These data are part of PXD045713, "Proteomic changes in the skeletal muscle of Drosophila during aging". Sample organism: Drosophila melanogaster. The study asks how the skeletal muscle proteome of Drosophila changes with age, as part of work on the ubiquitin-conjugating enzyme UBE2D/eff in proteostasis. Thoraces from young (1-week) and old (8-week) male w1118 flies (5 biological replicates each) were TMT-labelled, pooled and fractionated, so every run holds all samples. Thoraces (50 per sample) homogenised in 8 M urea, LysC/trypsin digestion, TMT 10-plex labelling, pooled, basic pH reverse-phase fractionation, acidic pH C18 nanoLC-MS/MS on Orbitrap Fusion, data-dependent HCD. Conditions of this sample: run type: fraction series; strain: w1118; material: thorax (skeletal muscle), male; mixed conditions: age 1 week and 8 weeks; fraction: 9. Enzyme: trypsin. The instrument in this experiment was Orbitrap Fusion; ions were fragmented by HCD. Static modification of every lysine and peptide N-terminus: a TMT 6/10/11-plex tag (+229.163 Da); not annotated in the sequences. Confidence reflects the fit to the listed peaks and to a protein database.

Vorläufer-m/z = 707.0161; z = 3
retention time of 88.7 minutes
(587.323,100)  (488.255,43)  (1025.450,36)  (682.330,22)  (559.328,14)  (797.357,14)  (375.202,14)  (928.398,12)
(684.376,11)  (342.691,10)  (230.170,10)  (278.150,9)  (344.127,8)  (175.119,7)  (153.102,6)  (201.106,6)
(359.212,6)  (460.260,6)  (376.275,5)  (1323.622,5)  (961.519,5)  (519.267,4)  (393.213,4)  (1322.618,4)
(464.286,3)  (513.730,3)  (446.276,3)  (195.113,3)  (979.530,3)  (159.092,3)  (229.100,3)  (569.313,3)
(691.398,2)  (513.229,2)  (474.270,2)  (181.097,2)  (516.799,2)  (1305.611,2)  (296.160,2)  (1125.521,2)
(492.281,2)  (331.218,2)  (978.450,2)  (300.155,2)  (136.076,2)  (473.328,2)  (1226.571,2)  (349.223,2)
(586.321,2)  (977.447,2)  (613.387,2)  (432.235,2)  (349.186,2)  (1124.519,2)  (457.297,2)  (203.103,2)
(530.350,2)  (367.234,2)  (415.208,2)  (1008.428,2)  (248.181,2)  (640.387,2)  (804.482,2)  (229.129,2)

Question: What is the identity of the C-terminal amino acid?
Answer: Arginine, symbol R.

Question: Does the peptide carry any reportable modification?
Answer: Yes. Reportable: oxidation on P5.

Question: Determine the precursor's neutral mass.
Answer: That works out to 2118.026 Da: (m/z − 1.00728) × 3.

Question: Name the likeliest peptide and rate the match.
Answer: EEVPP(ox)PTVPMDYSWAR
P(correct): 90%
Other possibilities: EEVPPP(ox)TVPMDYSWAR (5%)
Too few site-determining ions to place the modification firmly.

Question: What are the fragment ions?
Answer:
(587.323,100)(b3)  (488.255,43)(b2)  (1025.450,36)(y8)  (682.330,22)(y5)  (559.328,14)(a3)  (797.357,14)(y6)  (375.202,14)(?)  (928.398,12)(y7)
(684.376,11)(b4)  (342.691,10)(?)  (230.170,10)(whole tag)  (278.150,9)(?)  (344.127,8)(int PMD)  (175.119,7)(y1)  (153.102,6)(?)  (201.106,6)(int PM-CO)
(359.212,6)(b1)  (460.260,6)(a2)  (376.275,5)(?)  (1323.622,5)(y11 M+1)  (961.519,5)(?)  (519.267,4)(y4)  (393.213,4)(?)  (1322.618,4)(y11)
(464.286,3)(?)  (513.730,3)(y8(2+) M+1)  (446.276,3)(?)  (195.113,3)(?)  (979.530,3)(?)  (159.092,3)(imm W)  (229.100,3)(int PM)  (569.313,3)(b3-H2O)
(691.398,2)(?)  (513.229,2)(y8(2+))  (474.270,2)(?)  (181.097,2)(?)  (516.799,2)(?)  (1305.611,2)(?)  (296.160,2)(?)  (1125.521,2)(y9 M+1)
(492.281,2)(?)  (331.218,2)(a1)  (978.450,2)(?)  (300.155,2)(?)  (136.076,2)(imm Y)  (473.328,2)(?)  (1226.571,2)(?)  (349.223,2)(?)
(586.321,2)(?)  (977.447,2)(?)  (613.387,2)(?)  (432.235,2)(y3)  (349.186,2)(?)  (1124.519,2)(y9)  (457.297,2)(?)  (203.103,2)(?)
(530.350,2)(?)  (367.234,2)(?)  (415.208,2)(y3-NH3)  (1008.428,2)(y8-NH3)  (248.181,2)(?)  (640.387,2)(?)  (804.482,2)(?)  (229.129,2)(y2-NH3)

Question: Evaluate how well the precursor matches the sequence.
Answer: Error in ppm: -1.4 (calculated m/z 707.0171).

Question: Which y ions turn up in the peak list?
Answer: y1, y3, y4, y5, y6, y7, y8, y9 and y11.

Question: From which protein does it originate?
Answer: ATP-citrate synthase (Q6AWP8), residues 826 to 841 (shared; other genes: 1).

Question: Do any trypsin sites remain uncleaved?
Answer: Zero missed sites.